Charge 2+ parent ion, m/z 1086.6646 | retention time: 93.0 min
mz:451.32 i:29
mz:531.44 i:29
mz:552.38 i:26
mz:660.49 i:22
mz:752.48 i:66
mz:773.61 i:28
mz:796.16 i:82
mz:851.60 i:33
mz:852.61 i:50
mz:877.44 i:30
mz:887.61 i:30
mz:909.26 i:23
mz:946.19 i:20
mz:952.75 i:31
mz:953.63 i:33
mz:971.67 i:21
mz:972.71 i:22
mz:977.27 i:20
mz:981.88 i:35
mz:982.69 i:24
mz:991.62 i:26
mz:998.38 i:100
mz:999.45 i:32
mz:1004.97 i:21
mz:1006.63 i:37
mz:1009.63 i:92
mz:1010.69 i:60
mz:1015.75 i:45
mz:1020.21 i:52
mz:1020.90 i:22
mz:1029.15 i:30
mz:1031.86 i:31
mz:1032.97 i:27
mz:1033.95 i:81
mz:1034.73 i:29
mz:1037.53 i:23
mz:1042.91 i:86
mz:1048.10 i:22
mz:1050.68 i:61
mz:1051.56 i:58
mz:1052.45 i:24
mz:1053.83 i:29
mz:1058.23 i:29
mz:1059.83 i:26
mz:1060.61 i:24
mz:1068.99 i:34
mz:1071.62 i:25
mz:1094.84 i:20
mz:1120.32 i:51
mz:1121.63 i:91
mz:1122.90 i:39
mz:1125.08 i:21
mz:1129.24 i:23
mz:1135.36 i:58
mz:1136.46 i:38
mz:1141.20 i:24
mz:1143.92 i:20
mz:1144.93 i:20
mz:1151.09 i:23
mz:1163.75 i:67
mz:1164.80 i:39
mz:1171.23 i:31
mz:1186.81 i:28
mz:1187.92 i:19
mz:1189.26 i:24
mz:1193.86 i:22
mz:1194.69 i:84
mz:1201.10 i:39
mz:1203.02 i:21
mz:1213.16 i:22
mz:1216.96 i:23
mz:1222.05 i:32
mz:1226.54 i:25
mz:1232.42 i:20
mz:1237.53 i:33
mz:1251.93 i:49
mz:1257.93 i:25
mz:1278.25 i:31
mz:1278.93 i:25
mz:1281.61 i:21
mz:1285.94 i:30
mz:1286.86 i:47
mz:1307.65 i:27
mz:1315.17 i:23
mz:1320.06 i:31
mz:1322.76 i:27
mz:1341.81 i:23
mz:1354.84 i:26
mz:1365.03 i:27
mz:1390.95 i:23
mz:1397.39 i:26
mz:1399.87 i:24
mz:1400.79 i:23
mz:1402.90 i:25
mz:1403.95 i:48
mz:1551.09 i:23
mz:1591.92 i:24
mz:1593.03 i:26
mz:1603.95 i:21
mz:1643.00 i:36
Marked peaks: 451.32 y1, 552.38 y2, 752.48 y4, 851.60 y5, 952.75 y6, 1009.63 y7, 1122.90 y8, 1285.94 y9, 1399.87 y10, 531.44 b2, 660.49 b3, 773.61 b4, 887.61 b5, 1050.68 b6, 1163.75 b7, 991.62 y7-18, 1402.90 b10-18, 1603.95 b12-17, 1593.03 a12, 1010.69 y7 13C, 1164.80 b7 13C, 1400.79 y10 13C
Peptide call: [+304.2071]-LIELNYLGTVSLTK[+304.2071]
Conf.: almost certain
Close rivals: nothing close
Mods: a TMTpro tag on the N-terminus and a TMTpro tag on K14
Calculated mass: 2171.3063 Da
Matched intensity: 24%
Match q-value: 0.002
Source protein: Dehydrogenase/reductase SDR family member 7 (DHRS7, Q9Y394)
Observed mass: 2171.315 Da
Order taken from the database: L1-I2, S11-L12

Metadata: The sample under study is from Homo sapiens. Sample details: material: retina (macular punch inferior to fovea); mixed in multiplex: post-mortem interval 12 h and 18 h, 7 donors; fraction: high pH fraction 40% acetonitrile. Enzyme used for proteolysis: trypsin. Tandem mass spectra were obtained on Orbitrap Eclipse by means of CID fragmentation. The fragment scans are low resolution (about ±0.5 m/z).